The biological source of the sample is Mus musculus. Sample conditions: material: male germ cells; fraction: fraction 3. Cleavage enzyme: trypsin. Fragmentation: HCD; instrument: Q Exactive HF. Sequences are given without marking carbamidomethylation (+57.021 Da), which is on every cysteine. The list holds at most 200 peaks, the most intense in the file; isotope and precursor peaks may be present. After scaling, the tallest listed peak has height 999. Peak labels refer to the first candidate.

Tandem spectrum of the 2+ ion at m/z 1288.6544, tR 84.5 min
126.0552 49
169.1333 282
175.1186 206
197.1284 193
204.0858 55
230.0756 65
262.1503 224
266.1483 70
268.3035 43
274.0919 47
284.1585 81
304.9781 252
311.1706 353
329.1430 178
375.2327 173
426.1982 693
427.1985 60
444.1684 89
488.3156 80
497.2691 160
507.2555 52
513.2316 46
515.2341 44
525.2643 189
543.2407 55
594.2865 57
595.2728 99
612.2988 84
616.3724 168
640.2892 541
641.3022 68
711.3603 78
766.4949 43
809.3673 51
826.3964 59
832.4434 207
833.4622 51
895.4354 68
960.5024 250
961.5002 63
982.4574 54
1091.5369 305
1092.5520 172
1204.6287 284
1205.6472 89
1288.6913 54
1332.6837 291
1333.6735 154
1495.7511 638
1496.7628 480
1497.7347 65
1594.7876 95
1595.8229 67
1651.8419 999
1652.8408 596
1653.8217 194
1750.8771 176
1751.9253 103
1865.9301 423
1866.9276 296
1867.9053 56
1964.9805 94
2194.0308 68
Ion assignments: y1 at 175.12; y2 at 262.15; y3 at 375.23; y4 at 488.32; y5 at 616.37; y7 at 832.44; y8 at 960.50; y9 at 1091.54; y10 at 1204.63; y11 at 1332.68; y12 at 1495.75; y14 at 1651.84; y15 at 1750.88; y16 at 1865.93; y17 at 1964.98; b3 at 284.16; b5 at 497.27; b6 at 612.30; b7 at 711.36; b8 at 826.40; b3-H2O at 266.15; b6-H2O at 594.29; b6-NH3 at 595.27; b8-NH3 at 809.37; internal-PV-CO at 169.13; internal-PV at 197.13; internal-ND at 230.08; internal-PVN at 311.17; internal-VND at 329.14; internal-PVND at 426.20; internal-NDVD at 444.17; internal-PVNDV at 525.26; internal-PVNDVD at 640.29; internal-PVND iso1 at 427.20; y8 iso1 at 961.50; y12 iso1 at 1496.76; y14 iso1 at 1652.84; y16 iso1 at 1866.93
Best match: VSPVNDVDVGVYQLMQSEQLLSR (99%)
Modifications: none; Precursor mass error: -0.4 ppm; Bonds covered: 17 of 22; Source protein: Charged multivesicular body protein 7 (Chmp7, Q8R1T1); Protein's organism: Mus musculus; Observed mass: 2575.294 Da; Stretches of unproven order: V1-P3, V4-N5, G10-V11, S17-E18